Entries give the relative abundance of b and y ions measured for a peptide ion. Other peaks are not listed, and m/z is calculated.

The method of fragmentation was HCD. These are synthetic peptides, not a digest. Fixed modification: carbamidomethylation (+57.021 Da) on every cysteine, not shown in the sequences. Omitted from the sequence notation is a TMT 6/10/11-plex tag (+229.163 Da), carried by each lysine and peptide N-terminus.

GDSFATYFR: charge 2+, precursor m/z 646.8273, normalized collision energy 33
175.119 80 y1
402.219 100 b2
636.319 40 b4
707.356 60 b5
808.404 100 b6
891.436 100 y7
971.467 60 b7
1118.536 40 b8

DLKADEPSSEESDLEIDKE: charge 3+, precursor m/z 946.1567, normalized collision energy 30
345.197 12 b1
443.792 6 b4++
501.305 100 b5++
505.318 46 y2
565.827 42 b6++
614.353 10 b7++
620.345 23 y3
657.869 10 b8++
701.385 10 b9++
733.429 23 y4
765.906 20 b10++
830.428 29 b11++
862.472 20 y5
873.944 10 b12++
931.457 55 b13++
975.556 17 y6
987.999 12 b14++
1001.603 12 b5
1052.520 17 b15++
1090.583 9 y7
1130.646 7 b6
1166.576 9 b17++
1177.615 9 y8
1306.658 6 y9

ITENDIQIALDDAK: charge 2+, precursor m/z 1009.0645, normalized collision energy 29
343.254 37 b1
376.276 18 y1
444.302 7 b2
447.313 100 y2
562.340 54 y3
573.345 19 b3
677.367 17 y4
687.387 8 b4
790.451 17 y5
802.414 57 b5
861.488 42 y6
915.498 26 b6
974.572 22 y7
1043.557 29 b7
1102.631 21 y8
1156.641 30 b8
1215.715 38 y9
1227.678 19 b9
1330.742 8 y10
1340.762 11 b10
1444.785 14 y11
1455.789 31 b11
1570.816 50 b12
1573.827 6 y12
1641.853 8 b13
1674.875 24 y13